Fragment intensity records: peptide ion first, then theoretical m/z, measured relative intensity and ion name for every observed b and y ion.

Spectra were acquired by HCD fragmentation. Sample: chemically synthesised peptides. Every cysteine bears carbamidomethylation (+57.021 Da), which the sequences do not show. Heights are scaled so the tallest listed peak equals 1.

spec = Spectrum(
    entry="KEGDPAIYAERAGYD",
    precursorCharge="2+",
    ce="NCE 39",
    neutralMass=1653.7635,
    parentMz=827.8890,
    peak_list=[(134.045,0.02,"y1"),(258.145,0.11,"b2"),(297.108,0.03,"y2"),(315.166,0.13,"b3"),(425.167,0.02,"y4"),(430.193,0.44,"b4"),(527.246,0.01,"b5"),(581.268,0.26,"y5"),(598.283,0.05,"b6"),(710.310,0.07,"y6"),(711.367,0.03,"b7"),(781.348,0.23,"y7"),(944.411,0.47,"y8"),(1057.495,0.20,"y9"),(1128.532,0.14,"y10"),(1225.585,1.00,"y11"),(1340.612,0.01,"y12"),(1397.633,0.05,"y13")]
)

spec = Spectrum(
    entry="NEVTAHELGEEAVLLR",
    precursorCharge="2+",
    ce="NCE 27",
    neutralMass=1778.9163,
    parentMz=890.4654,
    peak_list=[(175.119,0.30,"y1"),(244.093,0.48,"b2"),(343.161,0.51,"b3"),(401.287,0.19,"y3"),(444.209,0.31,"b4"),(571.393,0.22,"y5"),(633.346,0.55,"y11++"),(640.791,0.12,"b12++"),(652.305,0.27,"b6"),(668.865,0.28,"y12++"),(700.435,0.20,"y6"),(719.388,0.76,"y13++"),(768.923,0.84,"y14++"),(781.348,0.63,"b7"),(829.478,0.12,"y7"),(833.444,0.12,"y15++"),(886.499,0.81,"y8"),(894.432,0.36,"b8"),(999.583,0.70,"y9"),(1080.496,0.19,"b10"),(1128.626,0.92,"y10"),(1209.538,0.14,"b11"),(1265.685,1.00,"y11"),(1336.722,0.49,"y12"),(1379.644,0.17,"b13"),(1437.770,0.90,"y13"),(1605.812,0.17,"b15")]
)

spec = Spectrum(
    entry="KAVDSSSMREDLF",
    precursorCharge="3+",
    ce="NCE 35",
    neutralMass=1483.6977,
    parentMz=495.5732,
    peak_list=[(166.086,1.00,"y1"),(200.139,0.08,"b2"),(279.170,0.02,"y2"),(299.208,0.08,"b3"),(414.235,0.11,"b4"),(481.740,0.02,"b9++"),(501.267,0.04,"b5"),(546.261,0.01,"b10++"),(588.299,0.02,"b6"),(603.775,0.98,"b11++"),(660.317,0.07,"b12++"),(675.331,0.01,"b7"),(679.341,0.03,"y5"),(810.381,0.03,"y6"),(897.413,0.04,"y7"),(1206.542,0.02,"b11")]
)

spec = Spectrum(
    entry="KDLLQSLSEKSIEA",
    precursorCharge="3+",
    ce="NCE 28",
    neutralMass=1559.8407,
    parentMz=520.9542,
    peak_list=[(219.098,0.07,"y2"),(244.129,0.08,"b2"),(299.682,0.14,"b5++"),(343.198,0.07,"b6++"),(357.213,0.11,"b3"),(382.195,0.05,"y7++"),(443.256,0.08,"b8++"),(470.297,0.34,"b4"),(547.309,0.13,"y5"),(598.356,0.30,"b5"),(615.340,0.24,"b11++"),(671.882,0.24,"b12++"),(676.351,0.15,"y6"),(685.388,0.64,"b6"),(736.404,0.31,"b13++"),(763.383,1.00,"y7"),(798.472,0.18,"b7"),(876.467,0.07,"y8"),(885.504,0.04,"b8"),(963.499,0.10,"y9"),(1014.547,0.09,"b9")]
)

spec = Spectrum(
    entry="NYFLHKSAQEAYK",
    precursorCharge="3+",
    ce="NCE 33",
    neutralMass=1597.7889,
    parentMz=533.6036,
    peak_list=[(147.113,0.74,"y1"),(310.176,0.67,"y2"),(319.661,0.04,"y5++"),(381.213,0.52,"y3"),(402.214,0.04,"b6++"),(445.730,0.08,"b7++"),(462.743,0.03,"y8++"),(481.248,0.07,"b8++"),(510.256,0.45,"y4"),(531.272,0.22,"y9++"),(538.266,0.05,"b4"),(587.814,0.19,"y10++"),(609.799,0.07,"b10++"),(638.314,0.40,"y5"),(661.349,0.17,"y11++"),(709.352,0.59,"y6"),(742.880,0.28,"y12++"),(796.384,1.00,"y7"),(803.420,0.04,"b6"),(890.452,0.06,"b7"),(924.479,0.13,"y8"),(961.489,0.05,"b8"),(1061.537,0.03,"y9"),(1089.548,0.03,"b9"),(1289.627,0.04,"b11")]
)

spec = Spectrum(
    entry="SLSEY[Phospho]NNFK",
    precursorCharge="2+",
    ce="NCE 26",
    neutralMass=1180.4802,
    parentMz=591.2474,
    peak_list=[(147.113,0.03,"y1"),(201.123,0.34,"b2"),(288.155,0.06,"b3"),(294.181,0.02,"y2"),(408.224,0.02,"y3"),(447.673,0.02,"y6++"),(491.189,0.59,"y7++"),(522.267,0.04,"y4"),(547.731,0.06,"y8++"),(765.297,0.20,"y5"),(894.339,0.14,"y6"),(981.371,1.00,"y7")]
)

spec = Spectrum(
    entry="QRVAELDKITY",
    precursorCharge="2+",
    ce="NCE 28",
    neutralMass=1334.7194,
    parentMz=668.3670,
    peak_list=[(182.081,0.13,"y1"),(283.129,0.49,"y2"),(285.167,0.03,"b2"),(396.213,0.05,"y3"),(406.717,0.03,"b7++"),(455.272,0.04,"b4"),(470.764,0.26,"b8++"),(524.308,0.05,"y4"),(527.306,1.00,"b9++"),(577.830,0.63,"b10++"),(584.315,0.19,"b5"),(639.335,0.04,"y5"),(697.399,0.27,"b6"),(752.419,0.03,"y6"),(812.426,0.73,"b7"),(940.521,0.58,"b8"),(1053.605,0.22,"b9")]
)

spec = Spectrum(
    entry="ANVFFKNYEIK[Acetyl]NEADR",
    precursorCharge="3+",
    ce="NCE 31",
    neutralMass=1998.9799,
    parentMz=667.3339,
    peak_list=[(175.119,0.26,"y1"),(186.087,1.00,"b2"),(285.156,0.34,"b3"),(290.146,0.06,"y2"),(361.183,0.25,"y3"),(387.691,0.12,"y6++"),(432.224,0.05,"b4"),(444.233,0.06,"y7++"),(490.226,0.22,"y4"),(579.293,0.06,"b5"),(604.269,0.85,"y5"),(707.388,0.01,"b6"),(711.355,0.24,"y11++"),(774.374,0.79,"y6"),(784.889,0.18,"y12++"),(820.409,0.01,"b13++"),(821.430,0.06,"b7"),(858.423,0.27,"y13++"),(887.458,0.45,"y7"),(907.957,0.12,"y14++"),(984.494,0.07,"b8"),(1016.501,0.23,"y8"),(1113.536,0.13,"b9"),(1179.564,0.20,"y9"),(1226.620,0.08,"b10"),(1293.607,0.30,"y10"),(1421.702,0.03,"y11"),(1568.770,0.01,"y12")]
)

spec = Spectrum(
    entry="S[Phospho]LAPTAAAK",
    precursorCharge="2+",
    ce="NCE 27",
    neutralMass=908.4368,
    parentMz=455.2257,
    peak_list=[(147.113,0.02,"y1"),(218.150,0.01,"y2"),(279.666,0.21,"y6++"),(281.090,0.09,"b2"),(289.187,0.02,"y3"),(315.184,0.09,"y7++"),(352.127,0.11,"b3"),(360.224,0.02,"y4"),(461.272,0.03,"y5"),(558.325,1.00,"y6"),(629.362,0.29,"y7"),(742.446,0.03,"y8")]
)